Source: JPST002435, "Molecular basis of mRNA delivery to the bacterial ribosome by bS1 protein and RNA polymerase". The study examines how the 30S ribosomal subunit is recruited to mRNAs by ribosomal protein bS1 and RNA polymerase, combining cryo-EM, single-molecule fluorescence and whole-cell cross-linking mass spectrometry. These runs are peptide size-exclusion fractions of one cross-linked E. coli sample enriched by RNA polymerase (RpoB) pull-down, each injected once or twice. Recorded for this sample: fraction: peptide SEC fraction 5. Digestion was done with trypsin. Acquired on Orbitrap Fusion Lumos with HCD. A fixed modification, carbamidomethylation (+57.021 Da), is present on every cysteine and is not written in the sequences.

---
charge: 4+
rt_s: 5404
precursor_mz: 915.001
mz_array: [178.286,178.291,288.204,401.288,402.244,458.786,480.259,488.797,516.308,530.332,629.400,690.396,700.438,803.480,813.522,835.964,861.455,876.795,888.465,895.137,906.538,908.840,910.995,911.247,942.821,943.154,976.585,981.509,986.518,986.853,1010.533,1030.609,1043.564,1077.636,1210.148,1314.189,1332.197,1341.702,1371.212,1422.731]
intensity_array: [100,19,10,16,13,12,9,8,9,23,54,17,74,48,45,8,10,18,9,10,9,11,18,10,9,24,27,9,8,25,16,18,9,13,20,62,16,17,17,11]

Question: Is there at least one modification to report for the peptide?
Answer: No, there is none to report.

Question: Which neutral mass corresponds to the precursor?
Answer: 3655.975 Da, found by subtracting 1.00728 from the m/z and multiplying the difference by 4.

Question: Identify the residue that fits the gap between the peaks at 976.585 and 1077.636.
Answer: The observed gap, 101.051, agrees with the residue mass of threonine (T), 101.048.

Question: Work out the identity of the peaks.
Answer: 288.204 -> y2 +IR; 401.288 -> y3 +I; 530.332 -> y4 +E; 629.400 -> y5 +V; 700.438 -> y6 +A; 813.522 -> y7 +L; 976.585 -> y8 +Y; 488.797 -> y8²⁺; 1077.636 -> y9 +T; 1043.564 -> y17²⁺; 1314.189 -> y22²⁺; 1371.212 -> y23²⁺ +N; 480.259 -> b4; 690.396 -> b6 +PI; 803.480 -> b7 +L; 402.244 -> b7²⁺; 458.786 -> b8²⁺ +I; 1030.609 -> b9 +N; 835.964 -> b15²⁺; 1422.731 -> b24²⁺; 986.518 -> b25³⁺ +L; 1332.197 -> b23-H2O²⁺; 986.853 -> b25³⁺ isotope

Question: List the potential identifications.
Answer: QHITPILINPDTDLVQFLKDDYTYLAVEIIR [secure]

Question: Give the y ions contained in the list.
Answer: y2, y3, y4, y5, y6, y7, y8, y9, y17, y22 and y23.

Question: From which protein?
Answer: Polyphosphate kinase (ppk, P0A7B2), residues 133 to 163.